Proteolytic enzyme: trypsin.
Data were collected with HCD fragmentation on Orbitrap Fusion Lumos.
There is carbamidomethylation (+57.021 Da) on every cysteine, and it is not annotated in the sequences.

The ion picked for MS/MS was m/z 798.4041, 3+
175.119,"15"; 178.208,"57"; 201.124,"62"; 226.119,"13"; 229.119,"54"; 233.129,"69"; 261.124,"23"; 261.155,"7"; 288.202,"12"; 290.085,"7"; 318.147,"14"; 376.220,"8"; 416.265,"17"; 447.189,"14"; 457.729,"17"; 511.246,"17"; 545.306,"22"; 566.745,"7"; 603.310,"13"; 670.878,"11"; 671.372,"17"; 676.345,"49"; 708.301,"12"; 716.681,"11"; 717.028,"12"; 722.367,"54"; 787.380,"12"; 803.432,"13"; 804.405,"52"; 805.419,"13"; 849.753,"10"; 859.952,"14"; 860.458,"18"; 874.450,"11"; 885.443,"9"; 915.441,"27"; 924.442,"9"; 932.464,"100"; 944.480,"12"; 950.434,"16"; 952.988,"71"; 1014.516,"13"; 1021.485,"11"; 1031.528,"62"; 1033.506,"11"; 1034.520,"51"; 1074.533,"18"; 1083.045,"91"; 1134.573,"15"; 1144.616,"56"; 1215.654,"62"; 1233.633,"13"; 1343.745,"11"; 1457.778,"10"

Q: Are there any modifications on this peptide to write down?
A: No reportable modification.

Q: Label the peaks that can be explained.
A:
175.119  y1
201.124  a2
229.119  b2
233.129  int. PY-CO
261.124  int. PY
288.202  y2
318.147  int. PYG
416.265  y3
447.189  int. EPYG
457.729  y7-H2O++
545.306  y4
676.345  y5
708.301  int. PYGENF
722.367  b13-H2O++
787.380  y6-NH3
804.405  y6
859.952  y14++
860.458  y14++ isotope
915.441  y7-NH3
932.464  y7
944.480  y16-NH3++
952.988  y16++
1014.516  y8-NH3
1031.528  y8
1034.520  y17++
1074.533  y18-NH3++
1083.045  y18++
1144.616  y9
1215.654  y10
1343.745  y11
1457.778  y12

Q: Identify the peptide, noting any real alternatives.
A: VEPYGENFNKALVQQMEQLR
Probability correct: 99%

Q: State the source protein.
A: Apolipoprotein A-IV (APOA4, F7FQN6), residues 307 to 326; the same sequence is also encoded elsewhere (other genes: 1).

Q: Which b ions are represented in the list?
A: b2.

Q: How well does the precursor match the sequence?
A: Against the calculated m/z of 798.4021, the error is +2.5 ppm.

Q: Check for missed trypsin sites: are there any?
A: No cut occurred after K10, so the count is 1.